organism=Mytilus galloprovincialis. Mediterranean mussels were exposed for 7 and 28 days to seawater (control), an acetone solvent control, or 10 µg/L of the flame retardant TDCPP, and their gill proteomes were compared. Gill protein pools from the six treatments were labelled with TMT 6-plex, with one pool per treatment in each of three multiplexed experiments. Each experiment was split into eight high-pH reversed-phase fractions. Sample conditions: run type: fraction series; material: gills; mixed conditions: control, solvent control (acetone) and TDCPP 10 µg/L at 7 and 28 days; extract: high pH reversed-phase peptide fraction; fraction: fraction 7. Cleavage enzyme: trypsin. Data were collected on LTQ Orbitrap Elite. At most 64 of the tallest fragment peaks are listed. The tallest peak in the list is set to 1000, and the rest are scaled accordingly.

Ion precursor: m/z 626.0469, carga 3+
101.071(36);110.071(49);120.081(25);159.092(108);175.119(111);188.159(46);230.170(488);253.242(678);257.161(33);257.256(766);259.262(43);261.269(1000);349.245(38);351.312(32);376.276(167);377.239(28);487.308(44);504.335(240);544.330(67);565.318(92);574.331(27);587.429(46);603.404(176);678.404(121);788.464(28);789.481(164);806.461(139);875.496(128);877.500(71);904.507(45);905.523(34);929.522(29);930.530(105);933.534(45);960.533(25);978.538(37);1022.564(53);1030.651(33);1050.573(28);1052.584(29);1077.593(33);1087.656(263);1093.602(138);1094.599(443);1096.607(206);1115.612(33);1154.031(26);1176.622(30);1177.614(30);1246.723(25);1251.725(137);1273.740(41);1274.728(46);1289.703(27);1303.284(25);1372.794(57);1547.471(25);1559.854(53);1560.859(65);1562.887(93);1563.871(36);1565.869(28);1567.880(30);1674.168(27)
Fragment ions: Q immonium at 101.071 | W immonium at 159.092 | whole tag at 230.170 | y1 at 376.276 | y2-17 at 487.308 | y2 at 504.335 | b6^2+ at 544.330 | b1 at 587.429 | y3 at 603.404 | y4 at 789.481 | y5 at 904.507 | b6 at 1087.656 | y8 at 1176.622 | b7 at 1273.740 | y9 at 1289.703 | b8 at 1372.794
Potential peptides:
  [TMT6plex]-K[TMT6plex]LGSQDWVQK[TMT6plex] | confident, 99%
Mods: a TMT 6/10/11-plex tag on the N-terminus, a TMT 6/10/11-plex tag on K1 and a TMT 6/10/11-plex tag on K10
Molecular formula: C77[13C]12H145N18[15N]3O22
Calculated monoisotopic mass: 1875.1187 Da
Mass error: +0.1 ppm
Backbone bonds with an ion: 7 of 9
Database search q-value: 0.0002
Precursor neutral mass: 1875.119 Da
Stretches of unproven order: G3-Q5